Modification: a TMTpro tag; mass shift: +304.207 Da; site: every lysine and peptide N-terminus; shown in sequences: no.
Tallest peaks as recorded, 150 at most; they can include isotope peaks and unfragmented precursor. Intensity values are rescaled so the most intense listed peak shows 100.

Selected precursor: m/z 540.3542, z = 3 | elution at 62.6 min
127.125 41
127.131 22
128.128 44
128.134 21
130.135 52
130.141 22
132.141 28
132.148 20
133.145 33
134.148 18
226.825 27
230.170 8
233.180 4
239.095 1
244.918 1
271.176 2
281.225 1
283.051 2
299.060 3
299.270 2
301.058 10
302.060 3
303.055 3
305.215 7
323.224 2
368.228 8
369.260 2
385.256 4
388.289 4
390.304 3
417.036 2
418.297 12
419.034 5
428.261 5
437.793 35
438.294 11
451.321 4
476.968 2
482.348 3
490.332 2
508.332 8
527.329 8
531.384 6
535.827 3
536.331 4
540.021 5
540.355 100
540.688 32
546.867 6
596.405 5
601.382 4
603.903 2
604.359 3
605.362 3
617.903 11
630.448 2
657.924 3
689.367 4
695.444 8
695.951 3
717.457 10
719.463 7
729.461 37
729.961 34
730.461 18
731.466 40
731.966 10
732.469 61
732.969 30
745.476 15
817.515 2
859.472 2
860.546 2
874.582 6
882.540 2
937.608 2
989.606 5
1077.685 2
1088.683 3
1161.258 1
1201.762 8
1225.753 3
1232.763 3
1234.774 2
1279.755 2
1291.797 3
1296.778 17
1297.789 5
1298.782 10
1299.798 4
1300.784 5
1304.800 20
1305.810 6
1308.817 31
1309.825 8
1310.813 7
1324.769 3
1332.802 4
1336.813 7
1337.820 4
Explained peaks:
| m/z | ion |
|---|---|
| 385.256 | y3 +PLR |
| 874.582 | y5 +GK |
| 437.793 | y5++ |
| 989.606 | y6 +D |
| 1088.683 | y7 +V |
| 1201.762 | y8 +L |
| 601.382 | y8++ |
| 418.297 | b1 +I |
| 531.384 | b2 +L |
| 630.448 | b3 +V |
| 745.476 | b4 +D |
| 617.903 | b6++ +GK |
| 271.176 | y2-NH3 |
| 368.228 | y3-NH3 |
| 535.827 | y7-H2O++ |
| 536.331 | y7-NH3++ |
| 657.924 | b7-NH3++ |
| 390.304 | a1 |
| 540.355 | p+++ |
| 605.362 | internal-DGK |
| 305.215 | intact tag |
| 127.125 | reporter |
| 127.131 | reporter |
| 128.128 | reporter |
| 128.134 | reporter |
| 130.135 | reporter |
| 130.141 | reporter |
| 132.141 | reporter |
| 132.148 | reporter |
| 133.145 | reporter |
| 134.148 | reporter |
| 438.294 | y5++ iso1 |
| 540.688 | p+++ iso1 |
Likeliest peptide: ILVDGKPLR
ID confidence: very strong, 99%
Also possible: -
Mods: only the fixed ones
Theoretical neutral mass: 1618.0427 Da
Error: -1.2 ppm
Matched intensity: 52%
Source protein: Putative pseudouridylate synthase (Bd3264, Q6MIA3)
Organism: Bdellovibrio bacteriovorus
Measured neutral mass: 1618.041 Da
Residues the ladder does not order: G5-K6, P7-R9

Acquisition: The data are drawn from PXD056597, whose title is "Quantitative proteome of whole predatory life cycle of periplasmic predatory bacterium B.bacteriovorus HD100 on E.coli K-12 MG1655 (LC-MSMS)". The sample comes from Bdellovibrio bacteriovorus HD100. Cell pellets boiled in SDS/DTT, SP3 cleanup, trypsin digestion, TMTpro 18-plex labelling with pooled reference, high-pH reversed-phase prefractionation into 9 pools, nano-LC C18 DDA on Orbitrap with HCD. Experimental condition: strain: HD100 and K-12 MG1655; material: cell pellet; genotype: wild type; medium: Ca/HEPES buffer. Digestion protease: trypsin. The mass spectrometer used for acquisition was Orbitrap Fusion Lumos.